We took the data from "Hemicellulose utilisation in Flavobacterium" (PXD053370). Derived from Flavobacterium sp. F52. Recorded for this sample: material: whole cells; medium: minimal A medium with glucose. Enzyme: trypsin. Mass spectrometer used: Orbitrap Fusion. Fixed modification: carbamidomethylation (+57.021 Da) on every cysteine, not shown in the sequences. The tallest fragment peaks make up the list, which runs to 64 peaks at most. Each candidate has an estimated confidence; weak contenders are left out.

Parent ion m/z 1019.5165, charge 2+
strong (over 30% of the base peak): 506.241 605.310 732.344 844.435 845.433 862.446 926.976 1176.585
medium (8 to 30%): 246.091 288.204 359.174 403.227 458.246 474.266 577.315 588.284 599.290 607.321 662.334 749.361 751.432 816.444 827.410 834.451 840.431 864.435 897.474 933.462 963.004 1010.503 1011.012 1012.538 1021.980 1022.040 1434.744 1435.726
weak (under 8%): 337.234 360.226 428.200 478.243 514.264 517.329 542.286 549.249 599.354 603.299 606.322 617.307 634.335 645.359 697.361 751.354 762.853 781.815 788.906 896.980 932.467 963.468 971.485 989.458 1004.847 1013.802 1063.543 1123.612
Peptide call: MNIFVGSLPFSIEEADLR
P(correct): 0.99
Competing matches: -
Modifications: none | Elemental formula: C92H144N22O28S | Matched intensity: 64% | Neutral mass: 2037.018 Da | Residues whose order the peaks leave open: M1-N2, P9-F10, L17-R18
Peak identities: 246.091 is b2, 288.204 is y2, 359.174 is b3, 360.226 is int. IFV, 403.227 is y3, 474.266 is y4, 478.243 is a4, 506.241 is b4, 577.315 is a5, 588.284 is b5-NH3, 605.310 is b5, 634.335 is a6, 662.334 is b6, 732.344 is y6, 749.361 is b7, 834.451 is a8, 840.431 is y15++, 844.435 is b8-H2O, 845.433 is y7, 862.446 is b8, 896.980 is y16++, 897.474 is y16++ iso1, 932.467 is y8, 1010.503 is p-H2O++, 1011.012 is p-NH3++, 1176.585 is y10, 1435.726 is b13